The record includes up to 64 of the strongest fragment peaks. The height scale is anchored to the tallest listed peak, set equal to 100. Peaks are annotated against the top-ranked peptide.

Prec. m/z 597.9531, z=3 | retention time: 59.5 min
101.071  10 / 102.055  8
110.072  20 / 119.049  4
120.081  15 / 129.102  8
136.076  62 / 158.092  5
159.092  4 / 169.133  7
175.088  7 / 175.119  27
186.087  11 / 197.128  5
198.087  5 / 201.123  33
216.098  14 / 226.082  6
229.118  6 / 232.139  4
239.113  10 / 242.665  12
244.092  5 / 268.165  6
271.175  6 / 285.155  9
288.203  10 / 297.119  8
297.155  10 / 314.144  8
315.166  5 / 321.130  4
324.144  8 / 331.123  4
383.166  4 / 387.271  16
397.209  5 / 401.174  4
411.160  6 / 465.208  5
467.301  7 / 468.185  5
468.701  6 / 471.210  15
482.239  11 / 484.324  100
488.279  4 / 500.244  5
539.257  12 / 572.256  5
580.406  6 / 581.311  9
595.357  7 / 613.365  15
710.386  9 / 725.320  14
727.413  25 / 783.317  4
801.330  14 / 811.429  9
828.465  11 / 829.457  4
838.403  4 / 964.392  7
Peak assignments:
484.32	y4
136.08	imm(Y)
175.12	y1
727.41	y6
110.07	imm(H)
387.27	y3
120.08	imm(F)
471.21	b3
613.37	y5
216.10	internal TN
801.33	b7
242.67	y4^2
239.11	internal HT
288.20	y2
710.39	y6-NH3
811.43	y7-NH3
102.06	imm(E)
324.14	internal WH
595.36	y5-H2O
964.39	b8
467.30	y4-NH3
169.13	internal PV-CO
226.08	internal NE-H2O
411.16	internal HTGN(deam)
271.18	y2-NH3
158.09	y1-NH3
197.13	internal PV
244.09	internal NE
572.26	b4
198.09	internal TN-H2O
783.32	b7-H2O
331.12	internal TGN(deam)G
159.09	imm(W)
Suggested sequence: FWHTGN(deam)GYTNEPVLR (strong)
Modifications: deamidation on N6; Monoisotopic mass: 1790.8376 Da; Precursor mass error: -0.1 ppm; Measured neutral mass: 1790.837 Da

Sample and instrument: Proteins were digested with trypsin. Precursors were fragmented using HCD; instrument: Q Exactive HF.